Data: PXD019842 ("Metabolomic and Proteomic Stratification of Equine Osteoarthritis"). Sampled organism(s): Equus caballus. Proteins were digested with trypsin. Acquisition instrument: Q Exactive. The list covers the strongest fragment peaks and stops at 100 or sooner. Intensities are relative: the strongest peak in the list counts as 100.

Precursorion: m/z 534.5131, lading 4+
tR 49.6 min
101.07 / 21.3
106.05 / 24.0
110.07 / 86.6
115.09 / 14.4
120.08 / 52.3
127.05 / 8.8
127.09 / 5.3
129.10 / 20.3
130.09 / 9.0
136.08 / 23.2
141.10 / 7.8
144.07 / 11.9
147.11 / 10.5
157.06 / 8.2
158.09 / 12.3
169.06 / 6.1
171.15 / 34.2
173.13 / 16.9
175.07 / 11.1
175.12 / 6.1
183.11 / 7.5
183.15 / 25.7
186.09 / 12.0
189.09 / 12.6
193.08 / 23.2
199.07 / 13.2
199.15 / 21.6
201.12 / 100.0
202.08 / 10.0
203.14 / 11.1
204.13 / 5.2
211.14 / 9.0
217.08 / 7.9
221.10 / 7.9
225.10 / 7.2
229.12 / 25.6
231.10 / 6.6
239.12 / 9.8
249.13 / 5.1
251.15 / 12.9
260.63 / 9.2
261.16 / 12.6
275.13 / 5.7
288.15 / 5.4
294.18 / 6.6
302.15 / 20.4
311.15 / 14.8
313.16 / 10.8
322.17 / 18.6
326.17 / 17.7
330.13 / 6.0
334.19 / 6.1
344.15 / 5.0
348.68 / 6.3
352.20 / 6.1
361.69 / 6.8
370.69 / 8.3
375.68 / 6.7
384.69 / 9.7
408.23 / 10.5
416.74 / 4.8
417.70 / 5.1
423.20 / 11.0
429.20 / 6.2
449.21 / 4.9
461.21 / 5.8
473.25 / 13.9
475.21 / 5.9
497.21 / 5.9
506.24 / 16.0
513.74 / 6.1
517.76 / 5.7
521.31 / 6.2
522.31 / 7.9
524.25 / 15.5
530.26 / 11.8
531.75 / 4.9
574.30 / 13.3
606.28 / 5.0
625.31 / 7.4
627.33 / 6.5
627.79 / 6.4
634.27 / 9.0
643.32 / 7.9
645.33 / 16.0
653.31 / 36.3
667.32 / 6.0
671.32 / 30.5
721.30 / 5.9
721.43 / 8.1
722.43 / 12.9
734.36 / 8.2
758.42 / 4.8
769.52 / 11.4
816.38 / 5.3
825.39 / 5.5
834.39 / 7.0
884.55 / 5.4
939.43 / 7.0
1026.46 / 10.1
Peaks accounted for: [(106.05, "y1"), (193.08, "y2"), (530.26, "y5"), (667.32, "y6"), (825.39, "y8"), (939.43, "y9"), (1026.46, "y10"), (513.74, "y10++"), (627.79, "y12++"), (423.20, "b4"), (524.25, "b5"), (671.32, "b6"), (384.69, "b7++"), (175.07, "y2-H2O"), (288.15, "y3-H2O"), (461.21, "y9-H2O++"), (506.24, "b5-H2O"), (653.31, "b6-H2O"), (375.68, "b7-H2O++"), (643.32, "a6"), (326.17, "int PLD"), (334.19, "int IHT-H2O"), (352.20, "int IHT"), (110.07, "Imm-H"), (120.08, "Imm-F")]
Suggested sequence: GDIHTFPLDLSNSAHHSLSS
Confidence: confident
Modifications: none
Elemental formula: C92H139N27O32
Theoretical neutral mass: 2134.0079 Da
Error: +7.2 ppm
Intensity explained: 33%
Cleavages seen: 12 of 19
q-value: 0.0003
Source protein: Immunoglobulin heavy constant mu (IGHM, H9GZQ9)
Precursor neutral mass: 2134.023 Da